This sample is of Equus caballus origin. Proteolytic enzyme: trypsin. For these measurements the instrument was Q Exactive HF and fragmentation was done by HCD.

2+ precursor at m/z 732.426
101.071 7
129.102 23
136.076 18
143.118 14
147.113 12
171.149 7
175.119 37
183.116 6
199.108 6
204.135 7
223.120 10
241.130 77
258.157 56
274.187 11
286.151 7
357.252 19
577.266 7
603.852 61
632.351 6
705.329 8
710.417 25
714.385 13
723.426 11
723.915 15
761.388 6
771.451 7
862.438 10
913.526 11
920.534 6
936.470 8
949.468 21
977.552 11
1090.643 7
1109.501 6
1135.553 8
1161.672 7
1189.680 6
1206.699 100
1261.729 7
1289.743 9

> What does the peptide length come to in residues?
The peptide has 15 residues.

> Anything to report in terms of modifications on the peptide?
No modifications to list.

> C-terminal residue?
That is arginine (R).

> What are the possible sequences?
TRPPVAAGAVGLAQR 99%

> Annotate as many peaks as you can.
mz,ion
175.119,y1
771.451,y8
913.526,y10
1206.699,y13
603.852,y13^2
258.157,b2
920.534,b10
977.552,b11
1090.643,b12
1161.672,b13
1289.743,b14
286.151,y2-NH3
1189.680,y13-NH3
241.130,b2-NH3
723.426,p-H2O^2
723.915,p-NH3^2
101.071,imm(Q)

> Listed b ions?
b2, b10, b11, b12, b13 and b14.

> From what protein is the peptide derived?
Medium-chain specific acyl-CoA dehydrogenase, mitochondrial (ACADM, A0A3Q2HVF7), residues 286 to 300.